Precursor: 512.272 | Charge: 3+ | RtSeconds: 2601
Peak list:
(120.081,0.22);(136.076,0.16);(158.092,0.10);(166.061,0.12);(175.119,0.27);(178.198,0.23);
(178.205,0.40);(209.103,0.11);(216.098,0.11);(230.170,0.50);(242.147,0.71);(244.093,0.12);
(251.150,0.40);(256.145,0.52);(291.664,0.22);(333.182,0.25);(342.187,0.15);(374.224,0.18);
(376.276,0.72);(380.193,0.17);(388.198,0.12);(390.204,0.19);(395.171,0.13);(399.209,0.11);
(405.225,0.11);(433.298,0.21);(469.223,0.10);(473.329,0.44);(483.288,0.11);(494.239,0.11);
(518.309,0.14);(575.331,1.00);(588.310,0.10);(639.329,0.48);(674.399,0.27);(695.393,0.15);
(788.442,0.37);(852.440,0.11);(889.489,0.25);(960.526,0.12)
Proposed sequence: unidentified

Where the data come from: This one is from Mus musculus. Experimental condition: run type: fraction series; material: liver; genotype: Hlcs floxed; time: 24 h fasted; tmt mix: eGFP-injected control and iCre-injected Hlcs liver knockout; fraction: 10. The peptides result from digestion with trypsin. MS instrument: Orbitrap Fusion Lumos | fragmentation: HCD.